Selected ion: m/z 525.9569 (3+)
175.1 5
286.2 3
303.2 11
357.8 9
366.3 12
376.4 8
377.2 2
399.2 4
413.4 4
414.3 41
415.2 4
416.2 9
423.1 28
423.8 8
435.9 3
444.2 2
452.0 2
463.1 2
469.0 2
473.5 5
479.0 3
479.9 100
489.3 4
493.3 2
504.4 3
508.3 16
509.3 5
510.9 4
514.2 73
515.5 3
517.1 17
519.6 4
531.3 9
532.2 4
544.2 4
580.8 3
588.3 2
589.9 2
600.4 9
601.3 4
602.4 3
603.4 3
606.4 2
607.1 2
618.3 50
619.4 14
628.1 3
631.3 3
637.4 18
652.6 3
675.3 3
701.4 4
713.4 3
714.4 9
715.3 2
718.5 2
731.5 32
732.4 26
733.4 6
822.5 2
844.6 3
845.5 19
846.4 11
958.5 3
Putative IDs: {"[TMT6plex]-QDASTLISDLQR": 0.99}
Formula: C63[13C]4H115N18[15N]O24
Monoisotopic mass: 1574.8467 Da
Error: +1.4 ppm
Share of listed intensity explained: 69%
Cleavages seen: 9 of 11
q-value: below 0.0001
Taxon: Homo sapiens
Measured neutral mass: 1574.849 Da
Identified fragments: y1+ (175.1); y2+ (303.2); y6++ (366.3); y3-NH3+ (399.2); y3+ (416.2); y7++ or b6++ (423.1); b7++ (479.9); b8-H2O++ or y4-NH3+ (514.2); y9++ (517.1); y4+ (531.3); y4+ isotope (532.2); b3+ (544.2); b9++ (580.8); y5-H2O+ (600.4); y5+ (618.3); y5+ isotope (619.4); b4+ (631.3); b10++ (637.4); b11++ (701.4); y6-H2O+ (713.4); b5-H2O+ or y6-NH3+ (714.4); y6+ (731.5); y7+ (844.6); b6+ (845.5); b6+ isotope (846.4); b7+ (958.5)

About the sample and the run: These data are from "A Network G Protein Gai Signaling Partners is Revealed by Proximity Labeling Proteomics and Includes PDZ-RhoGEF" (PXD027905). Taxonomy: Homo sapiens. The proteins were cleaved with trypsin. The measurements used Orbitrap Fusion as the mass spectrometer and CID for fragmentation. MS2 resolution: low (0.5 m/z tolerance).